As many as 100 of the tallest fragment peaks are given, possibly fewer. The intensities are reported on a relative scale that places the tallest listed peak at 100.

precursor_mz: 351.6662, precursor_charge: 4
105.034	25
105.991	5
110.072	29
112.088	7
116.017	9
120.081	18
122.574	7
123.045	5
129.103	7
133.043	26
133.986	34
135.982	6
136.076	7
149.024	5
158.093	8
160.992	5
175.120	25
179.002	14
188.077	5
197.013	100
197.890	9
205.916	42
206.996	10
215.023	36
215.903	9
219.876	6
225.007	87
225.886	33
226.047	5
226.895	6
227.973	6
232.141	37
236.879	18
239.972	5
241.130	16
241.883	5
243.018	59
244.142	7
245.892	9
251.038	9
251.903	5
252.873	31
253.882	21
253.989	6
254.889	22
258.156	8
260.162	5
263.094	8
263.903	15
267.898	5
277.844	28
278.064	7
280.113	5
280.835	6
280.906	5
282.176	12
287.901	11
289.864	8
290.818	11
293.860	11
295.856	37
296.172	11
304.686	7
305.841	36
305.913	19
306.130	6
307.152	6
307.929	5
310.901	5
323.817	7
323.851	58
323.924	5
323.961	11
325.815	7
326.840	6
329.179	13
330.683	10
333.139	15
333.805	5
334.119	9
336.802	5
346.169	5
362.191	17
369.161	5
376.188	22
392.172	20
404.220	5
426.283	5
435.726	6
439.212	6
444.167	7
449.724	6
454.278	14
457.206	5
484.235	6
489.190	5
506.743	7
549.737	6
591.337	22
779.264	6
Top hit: TRPVHC[+57.0215]FNC[+57.0215]GR [firm, 99%]
Chemical formula: C57H90N22O16S2
Monoisotopic mass: 1402.6347 Da
Protein's organism: Trypanosoma cruzi
Measured neutral mass: 1402.636 Da
Fragment assignments: y2 (232.141), Imm-H (110.072), Imm-C(cam) (133.043), y1 (175.120), b5 (591.337), b6^2+ (376.188), y3 (392.172), Imm-F (120.081), b2-17 (241.130), b4 (454.278), b5^2+ (296.172), b2 (258.156), y1-17 (158.093), Imm-R-17 (112.088), b8^2+ (506.743), b7^2+ (449.724), y3-17^2+ (188.077), a4 (426.283), y4-17 (489.190)

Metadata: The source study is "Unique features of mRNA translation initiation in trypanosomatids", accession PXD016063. The study's record names Leishmania tarentolae and Trypanosoma cruzi strain CL Brener. The study determines the cryo-EM structure of the 43S pre-initiation complex from Trypanosoma cruzi and compares features with mammals. Mass spectrometry identified the protein composition of purified initiation complexes, including a kinetoplastid-specific DDX60-like helicase. Proteins were subjected to digestion with trypsin. Mass spectrometer: Q Exactive.